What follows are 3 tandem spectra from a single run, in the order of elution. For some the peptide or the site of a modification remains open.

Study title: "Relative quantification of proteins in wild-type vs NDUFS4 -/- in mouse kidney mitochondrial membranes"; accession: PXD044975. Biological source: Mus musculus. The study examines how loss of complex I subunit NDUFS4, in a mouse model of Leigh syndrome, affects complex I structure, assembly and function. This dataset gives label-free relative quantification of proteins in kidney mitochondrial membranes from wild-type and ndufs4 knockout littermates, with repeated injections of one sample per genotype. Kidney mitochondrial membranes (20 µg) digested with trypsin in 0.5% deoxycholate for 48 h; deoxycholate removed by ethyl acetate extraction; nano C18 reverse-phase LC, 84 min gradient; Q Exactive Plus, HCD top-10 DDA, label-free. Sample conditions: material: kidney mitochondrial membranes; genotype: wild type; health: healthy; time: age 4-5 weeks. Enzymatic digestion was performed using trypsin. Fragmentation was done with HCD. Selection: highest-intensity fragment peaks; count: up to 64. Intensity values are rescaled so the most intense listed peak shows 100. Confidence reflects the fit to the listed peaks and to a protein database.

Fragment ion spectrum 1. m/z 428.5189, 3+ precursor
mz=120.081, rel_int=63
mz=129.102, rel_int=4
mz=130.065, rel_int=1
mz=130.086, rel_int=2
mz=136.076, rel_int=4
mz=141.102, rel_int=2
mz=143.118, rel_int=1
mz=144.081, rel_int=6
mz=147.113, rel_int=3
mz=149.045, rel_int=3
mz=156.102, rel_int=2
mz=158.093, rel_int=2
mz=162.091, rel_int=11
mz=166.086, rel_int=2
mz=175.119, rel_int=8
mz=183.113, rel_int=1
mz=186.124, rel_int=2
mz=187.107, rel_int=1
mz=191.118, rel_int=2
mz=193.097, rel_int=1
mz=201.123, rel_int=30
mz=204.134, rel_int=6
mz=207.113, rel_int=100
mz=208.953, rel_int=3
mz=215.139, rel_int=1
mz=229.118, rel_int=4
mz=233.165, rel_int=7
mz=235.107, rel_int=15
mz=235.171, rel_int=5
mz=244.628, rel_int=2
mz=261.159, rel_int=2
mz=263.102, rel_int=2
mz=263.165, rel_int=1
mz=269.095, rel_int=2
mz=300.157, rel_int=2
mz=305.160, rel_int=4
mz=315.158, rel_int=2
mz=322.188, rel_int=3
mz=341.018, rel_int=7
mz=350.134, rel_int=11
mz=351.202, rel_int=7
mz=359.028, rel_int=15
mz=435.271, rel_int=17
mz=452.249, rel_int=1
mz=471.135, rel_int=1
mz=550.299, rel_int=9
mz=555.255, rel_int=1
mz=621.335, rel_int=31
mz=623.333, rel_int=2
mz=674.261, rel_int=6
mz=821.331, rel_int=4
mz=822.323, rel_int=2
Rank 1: unidentified
Measured neutral mass: 1282.535 Da

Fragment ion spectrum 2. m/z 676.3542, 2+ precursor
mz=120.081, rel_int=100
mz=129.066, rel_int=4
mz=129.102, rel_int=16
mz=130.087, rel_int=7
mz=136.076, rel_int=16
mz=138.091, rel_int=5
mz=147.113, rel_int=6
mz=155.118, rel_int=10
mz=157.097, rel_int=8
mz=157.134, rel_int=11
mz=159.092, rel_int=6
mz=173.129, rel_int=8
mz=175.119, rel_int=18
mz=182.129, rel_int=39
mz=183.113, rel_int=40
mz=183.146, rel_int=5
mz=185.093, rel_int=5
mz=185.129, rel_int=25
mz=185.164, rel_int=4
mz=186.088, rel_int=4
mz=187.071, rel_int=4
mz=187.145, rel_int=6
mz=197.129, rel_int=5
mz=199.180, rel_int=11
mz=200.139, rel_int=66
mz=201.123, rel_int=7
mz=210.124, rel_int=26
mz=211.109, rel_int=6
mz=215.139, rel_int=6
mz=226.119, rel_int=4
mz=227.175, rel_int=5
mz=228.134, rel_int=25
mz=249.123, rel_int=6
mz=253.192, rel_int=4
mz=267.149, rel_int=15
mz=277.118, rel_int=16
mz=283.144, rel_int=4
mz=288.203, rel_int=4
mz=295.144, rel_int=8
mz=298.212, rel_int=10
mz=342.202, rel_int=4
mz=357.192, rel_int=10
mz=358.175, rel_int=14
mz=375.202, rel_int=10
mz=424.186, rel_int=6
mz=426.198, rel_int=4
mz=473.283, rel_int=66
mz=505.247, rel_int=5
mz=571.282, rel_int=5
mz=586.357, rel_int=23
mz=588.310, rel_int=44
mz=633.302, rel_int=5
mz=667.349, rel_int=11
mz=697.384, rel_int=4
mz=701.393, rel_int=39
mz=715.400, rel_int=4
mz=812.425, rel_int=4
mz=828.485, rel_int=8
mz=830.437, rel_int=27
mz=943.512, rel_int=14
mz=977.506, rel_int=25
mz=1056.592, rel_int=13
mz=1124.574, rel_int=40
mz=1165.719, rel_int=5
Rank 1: no peptide assigned
Measured neutral mass: 1350.694 Da

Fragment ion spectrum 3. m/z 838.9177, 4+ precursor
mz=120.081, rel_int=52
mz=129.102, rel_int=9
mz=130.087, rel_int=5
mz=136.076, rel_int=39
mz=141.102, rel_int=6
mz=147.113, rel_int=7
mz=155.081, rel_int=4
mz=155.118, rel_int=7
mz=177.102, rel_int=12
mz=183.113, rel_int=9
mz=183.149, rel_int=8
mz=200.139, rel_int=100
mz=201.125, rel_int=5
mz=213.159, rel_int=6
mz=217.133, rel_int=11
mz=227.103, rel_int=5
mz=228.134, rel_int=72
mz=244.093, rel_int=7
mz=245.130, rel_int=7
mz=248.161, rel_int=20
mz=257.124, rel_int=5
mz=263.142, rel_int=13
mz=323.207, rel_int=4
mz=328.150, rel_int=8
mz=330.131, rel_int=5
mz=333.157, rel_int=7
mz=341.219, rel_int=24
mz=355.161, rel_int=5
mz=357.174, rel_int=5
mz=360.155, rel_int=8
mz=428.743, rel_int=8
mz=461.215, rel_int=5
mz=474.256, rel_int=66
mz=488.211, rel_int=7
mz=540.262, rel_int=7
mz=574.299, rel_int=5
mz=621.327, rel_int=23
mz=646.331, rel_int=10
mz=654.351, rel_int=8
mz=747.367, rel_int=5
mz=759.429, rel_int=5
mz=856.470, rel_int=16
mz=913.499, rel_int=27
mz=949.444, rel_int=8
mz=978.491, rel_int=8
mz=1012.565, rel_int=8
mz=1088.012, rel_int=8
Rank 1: no peptide assigned
Measured neutral mass: 3351.642 Da